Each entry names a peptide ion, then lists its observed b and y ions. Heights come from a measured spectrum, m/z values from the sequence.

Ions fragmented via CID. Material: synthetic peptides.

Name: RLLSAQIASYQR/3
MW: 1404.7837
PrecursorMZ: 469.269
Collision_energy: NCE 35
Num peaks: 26
175.119 9 y1
233.624 3 y3^2
270.192 2 b2
271.176 3 b5^2
277.140 4 y4^2
303.178 17 y2
312.659 22 y5^2
335.206 30 b6^2
369.201 14 y6^2
383.277 13 b3
391.748 77 b7^2
427.266 100 b8^2
433.230 11 y7^2
466.241 3 y3
512.265 1 y9^2
541.346 17 b5
552.314 4 b10^2
553.273 97 y4
568.807 3 y10^2
616.343 12 b11^2
624.310 61 y5
625.349 26 y11^2
669.404 58 b6
737.394 17 y6
782.488 20 b7
853.525 2 b8

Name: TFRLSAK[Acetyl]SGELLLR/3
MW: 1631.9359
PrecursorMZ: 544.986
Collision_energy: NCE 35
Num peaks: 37
175.119 9 y1
201.147 4 y3^2
249.123 7 b2
257.689 6 y4^2
259.658 20 b4^2
288.203 45 y2
303.174 1 b5^2
322.211 1 y5^2
338.692 2 b6^2
350.721 5 y6^2
394.237 16 y7^2
401.287 81 y3
405.224 7 b3
423.745 93 b7^2
467.261 80 b8^2
479.290 29 y8^2
495.772 28 b9^2
514.371 82 y4
518.309 20 b4
558.325 3 y10^2
560.293 62 b10^2
605.341 14 b5
614.867 4 y11^2
616.835 81 b11^2
643.414 45 y5
673.377 63 b12^2
676.378 23 b6
692.917 69 y12^2
700.435 81 y6
729.919 26 b13^2
766.451 3 y13^2
787.467 100 y7
846.483 31 b7
933.515 5 b8
957.573 5 y8
990.537 3 b9
1119.579 5 b10

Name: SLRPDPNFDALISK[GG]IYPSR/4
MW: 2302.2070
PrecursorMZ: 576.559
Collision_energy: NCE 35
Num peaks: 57
175.119 4 y1
180.106 2 y3^2
201.123 3 b2
227.642 7 b4^2
261.637 9 y4^2
262.151 7 y2
285.156 6 b5^2
318.179 2 y5^2
322.179 2 y7^3
333.682 4 b6^2
357.224 15 b3
359.204 66 y3
359.873 15 y8^3
390.704 12 b7^2
397.568 5 y9^3
421.247 4 y10^3
439.248 14 y6^2
454.277 23 b4
459.589 6 y11^3
464.238 28 b8^2
482.764 14 y7^2
508.612 10 y12^3
522.267 47 y4
539.306 35 y8^2
546.626 14 y13^3
556.962 74 b14^3
557.270 76 b10^2
569.304 65 b5
594.656 16 b15^3
595.848 18 y9^2
613.812 100 b11^2
617.320 9 y15^3
631.367 19 y10^2
635.351 27 y5
649.671 23 y16^3
666.357 27 b6
670.354 18 b12^2
681.362 8 b17^3
688.880 33 y11^2
701.704 13 y17^3
710.372 14 b18^3
713.870 16 b13^2
739.399 5 y18^3
762.414 40 y12^2
780.400 26 b7
819.436 7 y13^2
834.939 17 b14^2
867.962 18 y14^2
877.489 4 y6
891.481 38 b15^2
925.476 2 y15^2
927.468 2 b8
964.521 4 y7
974.002 2 y16^2
1021.539 2 b17^2
1052.053 1 y17^2
1339.700 1 b12

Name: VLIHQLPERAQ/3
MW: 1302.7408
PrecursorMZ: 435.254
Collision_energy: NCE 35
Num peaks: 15
213.160 14 b2
296.184 1 b5^2
300.659 34 y5^2
352.726 32 b6^2
401.253 2 b7^2
489.759 3 y8^2
503.257 3 y4
546.301 100 y9^2
579.343 4 b10^2
591.361 6 b5
600.310 51 y5
602.844 17 y10^2
704.445 11 b6
713.394 1 y6
841.453 2 y7

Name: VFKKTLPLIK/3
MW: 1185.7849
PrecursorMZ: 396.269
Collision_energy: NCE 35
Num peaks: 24
147.113 7 y1
187.144 3 y3^2
235.670 40 y4^2
247.144 10 b2
252.171 5 b4^2
260.197 6 y2
292.213 3 y5^2
302.694 2 b5^2
342.736 3 y6^2
359.237 17 b6^2
373.281 9 y3
375.239 5 b3
406.784 4 y7^2
407.763 1 b7^2
464.305 6 b8^2
470.334 100 y4
503.334 14 b4
520.847 11 b9^2
544.366 52 y9^2
583.418 7 y5
604.382 2 b5
684.465 6 y6
717.466 8 b6
812.560 7 y7